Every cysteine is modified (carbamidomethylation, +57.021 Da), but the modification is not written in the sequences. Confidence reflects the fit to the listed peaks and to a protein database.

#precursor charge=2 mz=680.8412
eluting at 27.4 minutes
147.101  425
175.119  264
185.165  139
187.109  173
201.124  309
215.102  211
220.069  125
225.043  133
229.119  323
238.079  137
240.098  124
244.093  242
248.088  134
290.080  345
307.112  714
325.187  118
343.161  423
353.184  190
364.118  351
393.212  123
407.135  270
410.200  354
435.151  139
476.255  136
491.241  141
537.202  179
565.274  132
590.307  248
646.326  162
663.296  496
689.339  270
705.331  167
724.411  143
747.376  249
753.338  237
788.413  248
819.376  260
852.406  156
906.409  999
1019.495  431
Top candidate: (-17.03)-QQIGVVGM(+15.99)AVM(+15.99)GR
How sure: 90%
Modifications: cyclisation to pyroglutamate on the N-terminus, oxidation on M8 and oxidation on M11; Calculated monoisotopic mass: 1359.6639 Da; Precursor error: +2.9 ppm; Cleavages seen: 6 of 12; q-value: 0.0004; Protein match: 6-phosphogluconate dehydrogenase, decarboxylating (gnd, P00350); Taxon: Escherichia coli; Precursor neutral mass: 1359.668 Da
Peak annotations: 175.119 y1; 753.338 y7; 852.406 y8; 240.098 b2; 353.184 b3; 410.200 b4; 689.339 y7-CH4SO; 788.413 y8-CH4SO; 325.187 a3
Further peaks fit a co-eluting peptide: VDQLSNDVNAMR (2+), giving 215.102 b2; 343.161 b3; 491.241 y4; 590.307 y5; 705.331 y6; 819.376 y7; 906.409 y8; 1019.495 y9

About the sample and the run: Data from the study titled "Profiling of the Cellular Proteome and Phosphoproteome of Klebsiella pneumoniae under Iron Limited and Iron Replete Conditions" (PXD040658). Origin (species): Escherichia coli. Sample conditions: strain: ATCC 700721; material: cells; treatment: iron replete (10 µM FeSO4); medium: M9 minimal medium; extract: phosphopeptide enrichment (TiO2). Digestion: trypsin. Instrument used: Orbitrap Exploris 240. Fragmentation used: HCD.